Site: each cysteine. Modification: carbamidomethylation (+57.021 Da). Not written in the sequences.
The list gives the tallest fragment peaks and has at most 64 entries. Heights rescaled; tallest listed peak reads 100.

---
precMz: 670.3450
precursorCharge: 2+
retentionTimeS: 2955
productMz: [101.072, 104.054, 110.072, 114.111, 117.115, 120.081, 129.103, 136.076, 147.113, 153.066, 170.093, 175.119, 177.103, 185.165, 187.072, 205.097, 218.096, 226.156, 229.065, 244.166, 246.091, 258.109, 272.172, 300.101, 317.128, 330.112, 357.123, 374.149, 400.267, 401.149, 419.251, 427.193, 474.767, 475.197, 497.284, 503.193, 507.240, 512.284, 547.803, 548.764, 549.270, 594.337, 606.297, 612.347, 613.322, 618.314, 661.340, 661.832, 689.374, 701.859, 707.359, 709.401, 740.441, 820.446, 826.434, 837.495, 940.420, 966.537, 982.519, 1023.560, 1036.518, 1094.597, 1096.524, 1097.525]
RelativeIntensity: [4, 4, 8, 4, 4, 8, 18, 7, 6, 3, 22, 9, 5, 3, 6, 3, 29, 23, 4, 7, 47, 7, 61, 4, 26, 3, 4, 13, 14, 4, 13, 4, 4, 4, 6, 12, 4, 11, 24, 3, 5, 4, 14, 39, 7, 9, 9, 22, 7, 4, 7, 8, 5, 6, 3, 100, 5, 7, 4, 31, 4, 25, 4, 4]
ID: NMAGEPKPDRPK, almost certain
Modifications: none
Monoisotopic mass: 1338.6714 Da
Mass error: +3.0 ppm
Cleavages seen: 10 of 11
Protein: RNA-binding protein Raly (RALY, Q9UKM9)
Species: Homo sapiens
Stretches of unproven order: P8-D9
Assignments: y7 = 837.495; b2 = 246.091; y5 = 612.347; y9 = 1023.560; a2 = 218.096; b3 = 317.128; y10 = 1094.597; y10 2+ = 547.803; y2-H2O = 226.156; precursor-NH3 2+ = 661.832; y1-H2O = 129.103; y3 = 400.267; b4 = 374.149; y7 2+ = 419.251; b5 = 503.193; y9 2+ = 512.284; precursor-H2O 2+ = 661.340; int AGE = 258.109; y8 = 966.537; y2 = 244.166; y11 2+ = 613.322; y4-H2O = 497.284; int GE = 187.072; y1 = 147.113; b10 2+ 13C = 549.270; y6 = 740.441; b9 = 940.420; immonium M = 104.054; b2-NH3 = 229.065; b10 13C = 1097.525; y5-H2O = 594.337; b3-NH3 = 300.101; y8-H2O 2+ = 474.767; a5 = 475.197; b10 = 1096.524; b4-NH3 = 357.123; b10 2+ = 548.764

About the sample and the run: Organism: Homo sapiens. Sample details: material: kidney tissue; method: LC-MS/MS, Q Exactive HF. The data were collected using HCD fragmentation.